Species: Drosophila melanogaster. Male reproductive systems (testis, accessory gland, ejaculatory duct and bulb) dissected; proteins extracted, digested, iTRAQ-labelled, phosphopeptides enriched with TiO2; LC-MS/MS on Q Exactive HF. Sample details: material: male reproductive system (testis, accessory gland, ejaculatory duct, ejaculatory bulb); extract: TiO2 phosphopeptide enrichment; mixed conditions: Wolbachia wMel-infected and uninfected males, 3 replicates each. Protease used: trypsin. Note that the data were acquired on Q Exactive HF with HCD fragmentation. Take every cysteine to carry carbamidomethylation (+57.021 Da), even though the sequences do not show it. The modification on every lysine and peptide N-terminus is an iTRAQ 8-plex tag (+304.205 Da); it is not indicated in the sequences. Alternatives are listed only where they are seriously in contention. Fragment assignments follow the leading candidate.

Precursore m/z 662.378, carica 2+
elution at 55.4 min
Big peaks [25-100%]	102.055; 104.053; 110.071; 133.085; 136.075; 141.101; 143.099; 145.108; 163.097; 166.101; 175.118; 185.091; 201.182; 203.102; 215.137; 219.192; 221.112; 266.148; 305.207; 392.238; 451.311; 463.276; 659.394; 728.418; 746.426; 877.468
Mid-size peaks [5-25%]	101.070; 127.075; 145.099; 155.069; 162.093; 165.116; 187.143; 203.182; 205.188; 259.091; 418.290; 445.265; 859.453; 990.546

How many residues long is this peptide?
Number of residues: 10.

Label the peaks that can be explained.
102.055  y1-18
104.053  imm. M
203.102  y2-18
221.112  y2
305.207  cleaved tag
392.238  b1
445.265  b2-18
463.276  b2
659.394  b4
728.418  b5-18
746.426  b5
859.453  b6-18
877.468  b6
990.546  b7

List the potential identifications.
- SAPVSMIITT (confident, 99%)